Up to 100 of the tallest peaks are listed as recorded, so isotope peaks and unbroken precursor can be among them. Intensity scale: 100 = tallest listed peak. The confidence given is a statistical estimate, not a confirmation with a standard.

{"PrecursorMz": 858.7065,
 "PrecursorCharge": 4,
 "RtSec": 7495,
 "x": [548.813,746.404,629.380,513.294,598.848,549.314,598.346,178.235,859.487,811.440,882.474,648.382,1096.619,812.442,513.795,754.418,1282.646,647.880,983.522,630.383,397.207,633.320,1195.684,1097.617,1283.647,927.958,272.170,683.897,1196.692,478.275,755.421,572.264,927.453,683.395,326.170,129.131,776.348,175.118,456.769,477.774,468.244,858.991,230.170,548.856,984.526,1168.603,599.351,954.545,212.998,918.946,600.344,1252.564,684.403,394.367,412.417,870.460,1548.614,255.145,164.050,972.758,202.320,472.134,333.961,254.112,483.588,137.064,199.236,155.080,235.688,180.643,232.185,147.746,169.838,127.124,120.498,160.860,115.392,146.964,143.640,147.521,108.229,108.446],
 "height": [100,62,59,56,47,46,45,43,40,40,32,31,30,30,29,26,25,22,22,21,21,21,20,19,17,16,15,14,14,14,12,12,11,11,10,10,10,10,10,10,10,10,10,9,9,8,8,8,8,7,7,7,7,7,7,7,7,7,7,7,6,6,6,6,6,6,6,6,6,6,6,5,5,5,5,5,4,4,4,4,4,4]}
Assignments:
* 127.124 = reporter
* 129.131 = reporter
* 155.080 = internal GP
* 175.118 = y_1
* 230.170 = cleaved tag
* 254.112 = b_3-18
* 255.145 = y_2-17
* 272.170 = y_2
* 326.170 = internal PVE
* 397.207 = internal PVEA
* 468.244 = internal PVEAA
* 477.774 = b_7^2+
* 513.294 = b_8^2+
* 513.795 = b_8^2+ isotope
* 548.813 = b_9^2+
* 549.314 = b_9^2+ isotope
* 598.346 = b_10^2+
* 598.848 = b_10^2+ isotope
* 599.351 = b_10^2+ 2nd isotope
* 600.344 = y_6
* 629.380 = b_4
* 630.383 = b_4 isotope
* 633.320 = y_16-17^2+
* 647.880 = b_11^2+
* 648.382 = b_11^2+ isotope
* 683.395 = b_12^2+
* 683.897 = b_12^2+ isotope
* 684.403 = b_12^2+ 2nd isotope
* 754.418 = y_8
* 755.421 = y_8 isotope
* 811.440 = y_9
* 812.442 = y_9 isotope
* 882.474 = y_10
* 918.946 = y_23-17^2+
* 927.453 = y_23^2+
* 927.958 = y_23^2+ isotope
* 954.545 = b_7
* 983.522 = y_11
* 984.526 = y_11 isotope
* 1096.619 = b_9
* 1097.617 = b_9 isotope
* 1168.603 = y_14
* 1195.684 = b_10
* 1196.692 = b_10 isotope
* 1282.646 = y_16
* 1283.647 = y_16 isotope
Putative peptide: (+42.01)-AASK(+229.16)PVEAAVVAAAAPSSGSGVGGGGATAGPGTGGLPR
Confidence in the match: fairly high, 90%
Chemical formula: C143[13C]4H244N43[15N]O50 | Theoretical neutral mass: 3430.8007 Da | Explained intensity: 73% | Cleavages seen: 17 of 37 | Source protein: Translocase of outer mitochondrial membrane 70 (TOMM70, A0ABI7X7H0) | Taxon: Felis catus

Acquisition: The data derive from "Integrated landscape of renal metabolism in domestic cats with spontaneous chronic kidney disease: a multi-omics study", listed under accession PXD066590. Species: Felis catus. Sample conditions: material: kidney cortex. Digestion enzyme: trypsin. The instrument used was Orbitrap Fusion Lumos.